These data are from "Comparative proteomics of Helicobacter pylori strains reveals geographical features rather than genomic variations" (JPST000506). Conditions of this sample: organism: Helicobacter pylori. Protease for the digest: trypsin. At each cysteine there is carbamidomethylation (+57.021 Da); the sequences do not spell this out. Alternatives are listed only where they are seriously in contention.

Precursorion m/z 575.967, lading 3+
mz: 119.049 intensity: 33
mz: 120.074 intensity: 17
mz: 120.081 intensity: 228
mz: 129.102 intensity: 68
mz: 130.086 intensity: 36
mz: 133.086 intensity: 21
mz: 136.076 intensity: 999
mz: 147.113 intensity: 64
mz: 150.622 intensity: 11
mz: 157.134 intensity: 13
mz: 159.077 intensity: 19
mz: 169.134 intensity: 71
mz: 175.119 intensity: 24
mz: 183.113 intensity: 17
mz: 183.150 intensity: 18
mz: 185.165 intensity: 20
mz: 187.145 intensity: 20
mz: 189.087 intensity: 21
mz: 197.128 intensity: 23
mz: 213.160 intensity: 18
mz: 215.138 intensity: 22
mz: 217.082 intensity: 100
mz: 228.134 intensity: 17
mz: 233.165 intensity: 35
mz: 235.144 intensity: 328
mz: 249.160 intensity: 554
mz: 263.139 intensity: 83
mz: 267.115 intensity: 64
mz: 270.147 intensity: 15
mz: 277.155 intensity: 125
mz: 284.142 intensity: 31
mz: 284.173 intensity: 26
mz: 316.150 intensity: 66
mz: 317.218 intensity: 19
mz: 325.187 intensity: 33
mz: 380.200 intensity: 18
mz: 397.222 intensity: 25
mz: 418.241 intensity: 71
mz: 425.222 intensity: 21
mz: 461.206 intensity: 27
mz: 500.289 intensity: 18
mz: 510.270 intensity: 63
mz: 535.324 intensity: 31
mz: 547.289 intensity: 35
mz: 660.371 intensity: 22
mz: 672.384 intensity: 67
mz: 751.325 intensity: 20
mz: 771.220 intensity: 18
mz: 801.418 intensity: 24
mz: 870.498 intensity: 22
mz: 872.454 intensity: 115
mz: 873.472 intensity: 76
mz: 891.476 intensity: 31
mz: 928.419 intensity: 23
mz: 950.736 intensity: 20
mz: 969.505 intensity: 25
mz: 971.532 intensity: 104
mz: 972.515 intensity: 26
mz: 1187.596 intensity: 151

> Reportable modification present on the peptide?
Nope.

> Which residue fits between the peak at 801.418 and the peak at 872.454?
The peaks are 71.036 apart, matching alanine (A) with residue mass 71.037.

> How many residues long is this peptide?
Residue count: 15.

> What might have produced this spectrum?
YIYVSEVAEHFAGLK
Match confidence: firm, 99%

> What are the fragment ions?
imm. F 120.081; y1-H2O 129.102; y1-NH3 130.086; imm. Y 136.076; y1 147.113; internal-SE-CO 189.087; internal-SE 217.082; internal-YV-CO 235.144; a2 249.160; internal-YV 263.139; b2 277.155; internal-VSE 316.150; y3 317.218; y5 535.324; y6 672.384; y7 801.418; y8 872.454; y8 13C 873.472; y9 971.532; y11 1187.596